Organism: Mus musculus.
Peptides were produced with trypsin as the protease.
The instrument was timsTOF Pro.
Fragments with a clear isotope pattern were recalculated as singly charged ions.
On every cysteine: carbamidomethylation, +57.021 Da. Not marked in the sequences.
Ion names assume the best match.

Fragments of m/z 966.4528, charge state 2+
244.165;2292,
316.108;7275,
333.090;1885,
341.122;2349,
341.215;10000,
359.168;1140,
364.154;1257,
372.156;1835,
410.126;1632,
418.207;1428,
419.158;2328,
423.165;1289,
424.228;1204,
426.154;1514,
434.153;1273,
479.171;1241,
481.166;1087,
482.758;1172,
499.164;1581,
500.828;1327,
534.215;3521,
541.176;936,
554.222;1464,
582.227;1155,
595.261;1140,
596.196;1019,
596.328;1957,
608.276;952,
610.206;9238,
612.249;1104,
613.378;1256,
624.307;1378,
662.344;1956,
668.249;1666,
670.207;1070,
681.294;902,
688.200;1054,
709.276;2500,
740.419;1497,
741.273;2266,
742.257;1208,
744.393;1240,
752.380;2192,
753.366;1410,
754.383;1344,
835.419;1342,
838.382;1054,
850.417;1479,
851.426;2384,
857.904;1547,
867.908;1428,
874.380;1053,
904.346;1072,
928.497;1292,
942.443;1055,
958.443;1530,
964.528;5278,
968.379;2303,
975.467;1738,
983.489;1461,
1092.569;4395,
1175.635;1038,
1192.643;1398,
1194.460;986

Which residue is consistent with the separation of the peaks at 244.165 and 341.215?
Measured gap 97.050 versus residue mass 97.053: a match to proline (P).

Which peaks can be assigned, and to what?
| m/z | ion |
|---|---|
| 244.165 | y2+ |
| 316.108 | b3+ |
| 341.215 | y3+ |
| 359.168 | internal-MVQ |
| 482.758 | y9++ |
| 541.176 | internal-DMYM |
| 596.328 | y11++ |
| 610.206 | b5+ |
| 740.419 | y7+ |
| 857.904 | y15-NH3++ |
| 964.528 | y9+ |
| 968.379 | b8+ |
| 1092.569 | y10+ |

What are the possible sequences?
- AEDMYMVQSHQVATPPK (prob. 95%)

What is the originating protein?
G-protein coupled receptor family C group 5 member C (Gprc5c, Q8K3J9), residues 409 to 425.

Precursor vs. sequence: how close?
The theoretical m/z is 966.4531, which gives an error of -0.3 ppm.

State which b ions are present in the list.
b3, b5 and b8.